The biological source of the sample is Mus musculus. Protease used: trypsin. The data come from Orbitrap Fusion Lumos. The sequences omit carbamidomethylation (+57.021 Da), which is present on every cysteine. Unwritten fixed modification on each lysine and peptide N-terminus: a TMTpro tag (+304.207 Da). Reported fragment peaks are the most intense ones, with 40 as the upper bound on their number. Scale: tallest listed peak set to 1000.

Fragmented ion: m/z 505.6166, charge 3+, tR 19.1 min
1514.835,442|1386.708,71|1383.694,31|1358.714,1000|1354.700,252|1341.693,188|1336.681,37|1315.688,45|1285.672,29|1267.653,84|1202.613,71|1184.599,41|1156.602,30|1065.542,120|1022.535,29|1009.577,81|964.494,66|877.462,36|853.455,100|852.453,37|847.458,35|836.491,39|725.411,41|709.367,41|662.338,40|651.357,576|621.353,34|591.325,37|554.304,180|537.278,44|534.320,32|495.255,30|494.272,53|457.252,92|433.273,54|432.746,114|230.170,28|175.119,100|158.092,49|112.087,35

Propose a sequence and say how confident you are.
QTSSRPPPAGGR, secure

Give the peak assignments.
112.09 (imm R-NH3) | 158.09 (y1-NH3) | 175.12 (y1) | 432.75 (b5++) | 433.27 (b1) | 457.25 (y5) | 534.32 (b2) | 537.28 (y6-NH3) | 554.30 (y6) | 621.35 (b3) | 651.36 (y7) | 847.46 (b5-NH3) | 877.46 (y9-NH3) | 964.49 (y10-NH3) | 1065.54 (y11-NH3) | 1514.84 (prec)

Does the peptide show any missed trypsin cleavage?
Zero missed sites.